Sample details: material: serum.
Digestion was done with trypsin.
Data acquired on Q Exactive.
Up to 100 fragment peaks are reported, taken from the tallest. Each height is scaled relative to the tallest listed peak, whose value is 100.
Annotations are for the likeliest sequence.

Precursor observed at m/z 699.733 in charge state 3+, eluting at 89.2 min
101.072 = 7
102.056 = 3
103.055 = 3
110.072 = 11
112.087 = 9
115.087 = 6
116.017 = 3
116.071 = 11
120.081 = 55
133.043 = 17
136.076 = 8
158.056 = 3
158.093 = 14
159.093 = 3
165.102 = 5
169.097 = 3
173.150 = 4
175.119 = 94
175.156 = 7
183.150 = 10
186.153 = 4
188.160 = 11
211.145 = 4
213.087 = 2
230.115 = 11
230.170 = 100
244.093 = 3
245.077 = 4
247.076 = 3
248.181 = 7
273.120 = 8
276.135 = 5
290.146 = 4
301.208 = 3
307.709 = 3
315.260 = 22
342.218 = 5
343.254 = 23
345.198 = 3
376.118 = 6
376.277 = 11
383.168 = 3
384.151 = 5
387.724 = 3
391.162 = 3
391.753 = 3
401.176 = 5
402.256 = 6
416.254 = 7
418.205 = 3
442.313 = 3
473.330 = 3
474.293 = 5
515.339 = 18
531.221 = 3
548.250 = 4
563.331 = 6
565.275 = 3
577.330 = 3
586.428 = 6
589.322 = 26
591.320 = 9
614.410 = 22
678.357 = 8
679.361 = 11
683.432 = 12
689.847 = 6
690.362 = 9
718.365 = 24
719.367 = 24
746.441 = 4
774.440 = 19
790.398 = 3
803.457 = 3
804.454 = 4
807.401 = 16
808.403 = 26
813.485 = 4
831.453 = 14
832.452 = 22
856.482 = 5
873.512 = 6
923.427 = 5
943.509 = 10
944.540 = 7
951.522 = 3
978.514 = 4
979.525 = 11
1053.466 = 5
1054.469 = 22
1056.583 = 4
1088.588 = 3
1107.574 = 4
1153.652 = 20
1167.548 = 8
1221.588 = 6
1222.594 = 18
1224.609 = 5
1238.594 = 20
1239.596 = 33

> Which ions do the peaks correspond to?
175.119 y1
563.331 y4
856.482 y7
943.509 y8
1056.583 y9
1153.652 y10
577.330 y10(2+)
301.208 b1
402.256 b2
515.339 b3
614.410 b4
774.440 b5
873.512 b6
944.540 b7
158.093 y1-17
746.441 a5
101.072 immonium Q
110.072 immonium H
112.087 immonium R-17
120.081 immonium F
133.043 immonium C(cam)
230.170 tag ion

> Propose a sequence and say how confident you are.
[+229.1629]-ATLVC[+57.0215]VAPLSGVHFQLR (almost certain, 99%)
Probable second peptide in the scan: [+229.1629]-IMDELFQDR (2+), giving y2 290.146, y3 418.205, b2 474.293, y4 565.275, b3 589.322, y5 678.357, b4 718.365, y6 807.401, b5 831.453, b6 978.514, y8 1053.466